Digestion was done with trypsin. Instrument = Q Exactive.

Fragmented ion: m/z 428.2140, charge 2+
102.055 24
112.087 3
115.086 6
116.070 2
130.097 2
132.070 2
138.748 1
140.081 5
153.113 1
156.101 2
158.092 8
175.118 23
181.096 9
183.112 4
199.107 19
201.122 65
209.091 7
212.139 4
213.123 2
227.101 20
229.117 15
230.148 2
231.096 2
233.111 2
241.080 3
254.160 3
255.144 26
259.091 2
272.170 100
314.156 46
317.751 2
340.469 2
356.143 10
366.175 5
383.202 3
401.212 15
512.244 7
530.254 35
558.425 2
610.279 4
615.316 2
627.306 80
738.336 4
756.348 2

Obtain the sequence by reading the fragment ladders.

The neutral mass is 854.413 Da for the 2+ precursor at m/z 428.2140.

The y-ion series, read from the C-terminus, with a start of 19.018 (water plus a proton):
y1 175.118: +156.100 = R
y2 272.170: +97.052 = P
y3 401.212: +129.042 = E
y4 530.254: +129.042 = E
y5 627.306: +97.052 = P
y6 756.348: +129.042 = E
Last y -> MH+ (whole peptide): 99.07 = V

The match is VEPEEPR (calculated mass 854.413 Da).

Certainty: 0.99
Fragment assignments: 175.12 = y1+, 272.17 = y2+, 401.21 = y3+, 530.25 = y4+, 627.31 = y5+, 314.16 = y5++, 756.35 = y6+, 229.12 = b2+, 158.09 = y1-NH3+, 254.16 = y2-H2O+, 255.14 = y2-NH3+, 383.20 = y3-H2O+, 512.24 = y4-H2O+, 610.28 = y5-NH3+, 738.34 = y6-H2O+, 201.12 = a2+, 199.11 = internal EP-CO, 209.09 = internal EP-H2O, 227.10 = internal EP, 231.10 = internal EE-CO, 241.08 = internal EE-H2O, 259.09 = internal EE, 356.14 = internal EPE, 102.06 = imm. E, 112.09 = imm. R-NH3